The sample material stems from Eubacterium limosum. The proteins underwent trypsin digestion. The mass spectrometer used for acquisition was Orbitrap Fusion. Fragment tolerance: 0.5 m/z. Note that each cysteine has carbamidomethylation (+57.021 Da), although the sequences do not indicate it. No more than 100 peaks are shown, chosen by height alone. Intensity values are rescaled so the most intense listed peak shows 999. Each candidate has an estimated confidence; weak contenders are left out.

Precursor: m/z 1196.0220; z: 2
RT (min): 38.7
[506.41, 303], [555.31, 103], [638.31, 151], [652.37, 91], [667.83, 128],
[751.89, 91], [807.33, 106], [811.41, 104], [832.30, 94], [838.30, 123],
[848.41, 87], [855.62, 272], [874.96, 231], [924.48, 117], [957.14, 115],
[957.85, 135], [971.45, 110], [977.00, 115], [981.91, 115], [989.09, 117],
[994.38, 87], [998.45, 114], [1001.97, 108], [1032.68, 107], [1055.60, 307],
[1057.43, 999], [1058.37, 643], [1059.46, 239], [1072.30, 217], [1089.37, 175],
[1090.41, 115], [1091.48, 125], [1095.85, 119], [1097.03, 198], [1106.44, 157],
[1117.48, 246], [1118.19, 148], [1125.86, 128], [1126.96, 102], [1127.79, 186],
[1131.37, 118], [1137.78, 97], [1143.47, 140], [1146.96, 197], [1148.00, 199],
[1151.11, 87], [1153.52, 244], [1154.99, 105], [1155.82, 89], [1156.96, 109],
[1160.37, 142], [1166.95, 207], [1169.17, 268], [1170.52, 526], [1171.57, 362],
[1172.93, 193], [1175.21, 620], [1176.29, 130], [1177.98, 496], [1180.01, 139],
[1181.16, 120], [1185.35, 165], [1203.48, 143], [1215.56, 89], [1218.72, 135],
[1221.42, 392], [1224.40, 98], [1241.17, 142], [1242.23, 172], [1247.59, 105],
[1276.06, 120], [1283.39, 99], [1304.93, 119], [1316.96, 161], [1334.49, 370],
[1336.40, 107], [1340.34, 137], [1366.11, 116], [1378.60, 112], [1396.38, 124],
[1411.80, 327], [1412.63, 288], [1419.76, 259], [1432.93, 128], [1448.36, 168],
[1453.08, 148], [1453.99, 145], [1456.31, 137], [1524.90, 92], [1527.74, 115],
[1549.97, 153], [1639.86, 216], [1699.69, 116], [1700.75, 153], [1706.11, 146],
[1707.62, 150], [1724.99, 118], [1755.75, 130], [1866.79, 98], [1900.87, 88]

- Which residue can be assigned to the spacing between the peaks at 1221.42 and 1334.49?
  A difference of 113.07 is observed; it matches leucine or isoleucine (L/I), residue mass 113.08.

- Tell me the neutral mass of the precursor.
  2390.029 Da, where the mass equals 2 times (m/z − 1.00728).

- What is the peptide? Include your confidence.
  {"DTGM(ox)SEDDLQLISDYWETTR": 0.99}

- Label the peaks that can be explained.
  m/z 506.41: y4
m/z 1057.43: y8
m/z 1058.37: y8 M+1
m/z 1091.48: b10-NH3
m/z 1153.52: y9-NH3
m/z 1170.52: y9
m/z 1171.57: y9 M+1
m/z 1203.48: b11-H2O
m/z 1221.42: b11
m/z 1334.49: b12
m/z 1411.80: y11
m/z 1412.63: y11 M+1
m/z 1524.90: y12
m/z 1639.86: y13
m/z 1699.69: b15

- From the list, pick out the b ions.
  b11, b12 and b15.